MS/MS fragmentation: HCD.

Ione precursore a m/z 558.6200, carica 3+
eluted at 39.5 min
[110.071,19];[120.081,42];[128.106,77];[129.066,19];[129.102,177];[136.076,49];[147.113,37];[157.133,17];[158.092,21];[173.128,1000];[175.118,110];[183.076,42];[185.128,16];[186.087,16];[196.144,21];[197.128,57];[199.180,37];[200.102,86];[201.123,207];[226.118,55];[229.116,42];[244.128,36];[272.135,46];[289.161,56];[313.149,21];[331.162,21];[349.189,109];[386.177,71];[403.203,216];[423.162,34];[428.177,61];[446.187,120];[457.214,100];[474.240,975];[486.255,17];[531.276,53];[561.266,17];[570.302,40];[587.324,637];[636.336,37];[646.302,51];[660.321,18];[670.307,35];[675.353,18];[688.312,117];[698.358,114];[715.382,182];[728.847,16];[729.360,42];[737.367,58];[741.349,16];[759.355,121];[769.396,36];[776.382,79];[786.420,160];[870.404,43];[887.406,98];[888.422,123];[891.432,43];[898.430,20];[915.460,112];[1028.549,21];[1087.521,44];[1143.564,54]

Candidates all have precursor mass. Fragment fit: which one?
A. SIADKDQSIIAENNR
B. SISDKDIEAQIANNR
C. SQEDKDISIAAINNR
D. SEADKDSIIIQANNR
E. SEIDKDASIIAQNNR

B: SISDKDIEAQIANNR. Count of matched b and y ions: 6 for A, 16 for B, 6 for C, 6 for D and 7 for E.

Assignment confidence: 99%
Peak annotations: 157.13 (int IA-CO), 158.09 (y1-NH3), 173.13 (a2), 175.12 (y1), 185.13 (int IA), 186.09 (int AN), 200.10 (int AQ), 201.12 (b2), 229.12 (int DI), 244.13 (int DK), 272.14 (y2-NH3), 289.16 (y2), 313.15 (int SDK-H2O), 331.16 (int SDK), 386.18 (y3-NH3), 403.20 (y3), 446.19 (int SDKD), 457.21 (y4-NH3), 474.24 (y4), 486.26 (int KDIE), 531.28 (b5), 570.30 (y5-NH3), 587.32 (y5), 646.30 (b6), 698.36 (y6-NH3), 715.38 (y6), 728.85 (y13-NH3^2+), 737.37 (y13^2+), 769.40 (y7-NH3), 786.42 (y7), 888.42 (b8), 898.43 (y8-NH3), 915.46 (y8), 1028.55 (y9), 1087.52 (b10), 1143.56 (y10)